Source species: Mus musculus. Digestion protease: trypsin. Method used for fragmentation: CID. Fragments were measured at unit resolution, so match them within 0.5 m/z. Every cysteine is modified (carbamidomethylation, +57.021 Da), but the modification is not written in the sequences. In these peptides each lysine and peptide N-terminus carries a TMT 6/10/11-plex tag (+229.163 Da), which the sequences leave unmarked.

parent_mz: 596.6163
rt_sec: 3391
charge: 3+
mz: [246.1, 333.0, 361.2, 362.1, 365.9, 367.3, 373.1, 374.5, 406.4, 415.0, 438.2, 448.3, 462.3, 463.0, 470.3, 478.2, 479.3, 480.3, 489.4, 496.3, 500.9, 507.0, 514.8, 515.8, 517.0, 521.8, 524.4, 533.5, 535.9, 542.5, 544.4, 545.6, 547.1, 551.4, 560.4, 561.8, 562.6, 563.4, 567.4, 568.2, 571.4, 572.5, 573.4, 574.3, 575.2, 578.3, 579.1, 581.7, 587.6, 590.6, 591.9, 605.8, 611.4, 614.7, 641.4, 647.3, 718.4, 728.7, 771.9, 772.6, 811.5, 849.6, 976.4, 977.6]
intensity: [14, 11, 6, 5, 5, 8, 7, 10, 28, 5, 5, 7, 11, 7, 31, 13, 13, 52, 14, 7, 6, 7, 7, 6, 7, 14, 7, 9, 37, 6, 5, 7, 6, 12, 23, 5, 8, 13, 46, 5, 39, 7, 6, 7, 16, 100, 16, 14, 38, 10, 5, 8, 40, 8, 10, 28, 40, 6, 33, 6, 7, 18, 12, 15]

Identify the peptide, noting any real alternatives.
HEAPM[Oxidation]QMASAQDAR, near certain, 99%

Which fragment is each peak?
{"y2": 246.1, "b4(2+)": 333.0, "y3": 361.2, "b1": 367.3, "b5(2+)": 406.4, "b6(2+)": 470.3, "b2-18": 478.2, "y4 or y9(2+)": 489.4, "b2": 496.3, "b7(2+)": 535.9, "y5": 560.4, "b8-18(2+) or y10(2+)": 562.6, "b3": 567.4, "b3 isotope": 568.2, "b8(2+)": 571.4, "y11(2+)": 611.4, "b10-18(2+)": 641.4, "y6": 647.3, "y7": 718.4, "b12(2+)": 771.9, "b5": 811.5, "y8": 849.6, "y9": 977.6}